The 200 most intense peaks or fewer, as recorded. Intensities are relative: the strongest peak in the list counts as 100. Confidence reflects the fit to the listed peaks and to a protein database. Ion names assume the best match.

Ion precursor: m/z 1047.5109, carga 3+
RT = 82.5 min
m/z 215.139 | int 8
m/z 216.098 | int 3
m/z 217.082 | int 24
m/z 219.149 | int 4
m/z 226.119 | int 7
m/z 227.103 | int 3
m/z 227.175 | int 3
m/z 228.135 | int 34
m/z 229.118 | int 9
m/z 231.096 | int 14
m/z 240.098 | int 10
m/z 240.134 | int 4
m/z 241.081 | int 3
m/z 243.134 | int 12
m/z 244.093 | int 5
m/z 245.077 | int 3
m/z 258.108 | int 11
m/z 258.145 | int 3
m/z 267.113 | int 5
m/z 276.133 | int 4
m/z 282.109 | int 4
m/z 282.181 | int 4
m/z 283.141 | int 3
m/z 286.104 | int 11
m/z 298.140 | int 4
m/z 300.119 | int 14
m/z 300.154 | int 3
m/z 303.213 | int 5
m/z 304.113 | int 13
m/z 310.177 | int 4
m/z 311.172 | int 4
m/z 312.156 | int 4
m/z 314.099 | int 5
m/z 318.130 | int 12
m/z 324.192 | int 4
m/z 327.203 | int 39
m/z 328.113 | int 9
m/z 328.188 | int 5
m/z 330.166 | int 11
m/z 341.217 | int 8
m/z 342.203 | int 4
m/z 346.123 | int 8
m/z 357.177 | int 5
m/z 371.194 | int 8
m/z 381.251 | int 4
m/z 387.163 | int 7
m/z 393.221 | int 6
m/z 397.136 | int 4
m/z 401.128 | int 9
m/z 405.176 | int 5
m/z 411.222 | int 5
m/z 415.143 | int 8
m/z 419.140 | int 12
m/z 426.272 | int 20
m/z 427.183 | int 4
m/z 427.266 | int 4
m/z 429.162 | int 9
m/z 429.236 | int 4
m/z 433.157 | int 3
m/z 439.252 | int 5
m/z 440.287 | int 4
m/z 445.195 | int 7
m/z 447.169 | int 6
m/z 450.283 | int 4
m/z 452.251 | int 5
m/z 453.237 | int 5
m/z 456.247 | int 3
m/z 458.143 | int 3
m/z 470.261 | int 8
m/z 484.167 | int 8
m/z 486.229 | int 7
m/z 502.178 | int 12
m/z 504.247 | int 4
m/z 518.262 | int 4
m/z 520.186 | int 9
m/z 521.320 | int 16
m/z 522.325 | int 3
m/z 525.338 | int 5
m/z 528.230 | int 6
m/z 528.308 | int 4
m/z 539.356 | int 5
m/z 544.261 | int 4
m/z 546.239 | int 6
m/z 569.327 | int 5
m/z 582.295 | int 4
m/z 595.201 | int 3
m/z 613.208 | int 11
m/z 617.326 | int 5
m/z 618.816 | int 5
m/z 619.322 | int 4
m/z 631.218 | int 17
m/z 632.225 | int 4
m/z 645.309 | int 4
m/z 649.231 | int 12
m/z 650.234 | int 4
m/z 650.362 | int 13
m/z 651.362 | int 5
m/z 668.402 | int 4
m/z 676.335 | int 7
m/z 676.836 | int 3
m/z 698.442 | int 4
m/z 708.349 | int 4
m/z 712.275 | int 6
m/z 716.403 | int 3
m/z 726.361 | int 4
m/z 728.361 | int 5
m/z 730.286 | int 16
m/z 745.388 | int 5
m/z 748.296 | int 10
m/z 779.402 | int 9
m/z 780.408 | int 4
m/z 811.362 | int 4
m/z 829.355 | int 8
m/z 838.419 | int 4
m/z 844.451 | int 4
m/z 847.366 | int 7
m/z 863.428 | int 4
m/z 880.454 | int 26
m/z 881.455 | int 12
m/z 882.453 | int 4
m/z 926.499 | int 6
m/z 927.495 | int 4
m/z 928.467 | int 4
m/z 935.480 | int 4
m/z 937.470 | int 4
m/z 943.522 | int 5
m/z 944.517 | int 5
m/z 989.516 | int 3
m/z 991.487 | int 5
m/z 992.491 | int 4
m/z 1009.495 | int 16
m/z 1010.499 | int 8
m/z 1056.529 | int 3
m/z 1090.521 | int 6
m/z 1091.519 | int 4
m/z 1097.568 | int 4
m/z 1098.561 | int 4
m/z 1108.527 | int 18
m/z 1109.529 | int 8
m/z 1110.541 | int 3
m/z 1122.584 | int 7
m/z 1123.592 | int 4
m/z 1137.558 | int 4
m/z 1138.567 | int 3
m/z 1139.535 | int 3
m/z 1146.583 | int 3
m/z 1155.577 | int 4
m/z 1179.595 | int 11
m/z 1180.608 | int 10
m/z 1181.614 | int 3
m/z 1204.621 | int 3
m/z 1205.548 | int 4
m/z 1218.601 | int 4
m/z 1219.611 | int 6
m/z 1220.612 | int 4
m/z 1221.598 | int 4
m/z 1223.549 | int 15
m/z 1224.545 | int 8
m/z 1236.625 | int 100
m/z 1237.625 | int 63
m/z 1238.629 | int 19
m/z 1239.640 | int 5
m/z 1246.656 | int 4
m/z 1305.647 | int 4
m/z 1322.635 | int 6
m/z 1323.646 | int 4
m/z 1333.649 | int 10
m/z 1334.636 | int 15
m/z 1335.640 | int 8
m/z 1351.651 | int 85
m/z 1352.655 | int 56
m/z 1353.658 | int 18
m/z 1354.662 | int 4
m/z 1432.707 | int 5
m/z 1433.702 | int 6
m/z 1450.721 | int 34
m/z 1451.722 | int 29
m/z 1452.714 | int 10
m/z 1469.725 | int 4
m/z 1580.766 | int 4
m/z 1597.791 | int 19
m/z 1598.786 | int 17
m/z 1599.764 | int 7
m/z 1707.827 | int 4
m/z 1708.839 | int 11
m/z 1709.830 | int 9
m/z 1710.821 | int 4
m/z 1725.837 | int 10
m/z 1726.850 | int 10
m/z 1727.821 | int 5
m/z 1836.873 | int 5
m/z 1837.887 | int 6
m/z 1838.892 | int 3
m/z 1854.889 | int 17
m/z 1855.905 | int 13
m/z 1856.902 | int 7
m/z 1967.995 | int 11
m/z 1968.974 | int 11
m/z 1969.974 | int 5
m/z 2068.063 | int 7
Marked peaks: 215.139 = internal IE-CO, 217.082 = internal DT, 228.135 = internal VQ, 229.118 = internal EV, 231.096 = internal TE, 240.098 = internal EQ-H2O, 243.134 = internal IE, 258.108 = internal EQ, 276.133 = internal QF, 286.104 = b3-H2O+, 300.119 = internal TDT-H2O, 300.154 = internal GLE, 303.213 = y2+, 304.113 = b3+, 310.177 = internal EVV-H2O, 312.156 = internal TEV-H2O, 318.130 = internal TDT, 324.192 = internal VIE-H2O, 327.203 = internal VVQ, 328.113 = internal DTE-H2O, 328.188 = internal EVV, 330.166 = internal TEV, 341.217 = internal QVI, 342.203 = internal VIE, 346.123 = internal DTE, 357.177 = internal GGLE, 371.194 = internal IEQ, 387.163 = internal EQF-H2O, 401.128 = b4-H2O+, 405.176 = internal EQF, 419.140 = b4+, 426.272 = internal VVVQ, 429.236 = internal TEVV, 433.157 = internal DTDT, 440.287 = internal VQVI, 445.195 = internal DTEV, 447.169 = internal TDTE, 450.283 = y3+, 470.261 = internal QVIE, 502.178 = b5-H2O+, 504.247 = internal EQFV, 518.262 = internal IEQF, 520.186 = b5+, 521.320 = y4+, 522.325 = y4+ isotope, 618.816 = y11++, 619.322 = y11++ isotope, 631.218 = b6-H2O+, 632.225 = b6-H2O+ isotope, 649.231 = b6+, 650.234 = b6+ isotope, 650.362 = y5+, 651.362 = y5+ isotope, 676.335 = y12++, 676.836 = y12++ isotope, 730.286 = b7-H2O+, 748.296 = b7+, 779.402 = y6+, 780.408 = y6+ isotope, 829.355 = b8-H2O+, 847.366 = b8+, 863.428 = y15++, 880.454 = y7+, 881.455 = y7+ isotope, 882.453 = y7+ 2nd isotope, 991.487 = y8-H2O+, 992.491 = y8-H2O+ isotope, 1009.495 = y8+, 1010.499 = y8+ isotope, 1122.584 = y9+, 1123.592 = y9+ isotope, 1179.595 = y10+, 1180.608 = y10+ isotope, 1181.614 = y10+ 2nd isotope, 1218.601 = y11-H2O+, 1219.611 = y11-NH3+, 1220.612 = y11-NH3+ isotope, 1236.625 = y11+, 1237.625 = y11+ isotope, 1238.629 = y11+ 2nd isotope, 1239.640 = y11+ 3rd isotope, 1246.656 = y22++, 1333.649 = y12-H2O+, 1334.636 = y12-NH3+, 1335.640 = y12-NH3+ isotope, 1351.651 = y12+, 1352.655 = y12+ isotope, 1353.658 = y12+ 2nd isotope, 1354.662 = y12+ 3rd isotope, 1432.707 = y13-H2O+, 1433.702 = y13-NH3+, 1450.721 = y13+, 1451.722 = y13+ isotope, 1452.714 = y13+ 2nd isotope, 1469.725 = y26++, 1580.766 = y14-NH3+, 1597.791 = y14+, 1598.786 = y14+ isotope, 1707.827 = y15-H2O+, 1708.839 = y15-NH3+, 1709.830 = y15-NH3+ isotope, 1710.821 = y15-NH3+ 2nd isotope, 1725.837 = y15+, 1726.850 = y15+ isotope, 1836.873 = y16-H2O+, 1837.887 = y16-H2O+ isotope, 1838.892 = y16-H2O+ 2nd isotope, 1854.889 = y16+, 1855.905 = y16+ isotope, 1856.902 = y16+ 2nd isotope, 1967.995 = y17+
Putative peptide: SDTDTEVVVQVIEQFVN(+0.98)GGLETEEAFRK
Probability: 0.99
Modifications: deamidation on N17 | Theoretical neutral mass: 3139.5197 Da | Matched intensity: 75% | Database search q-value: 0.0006 | Source protein: Glutamine--fructose-6-phosphate aminotransferase [isomerizing] (glmS, P0CI73) | Species: Bacillus subtilis

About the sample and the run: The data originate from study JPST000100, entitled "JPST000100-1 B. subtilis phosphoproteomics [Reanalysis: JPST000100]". Organism: Bacillus subtilis. The sample: extract: phosphopeptide enrichment. The proteins had been digested by trypsin. The peptides were measured on TripleTOF 5600.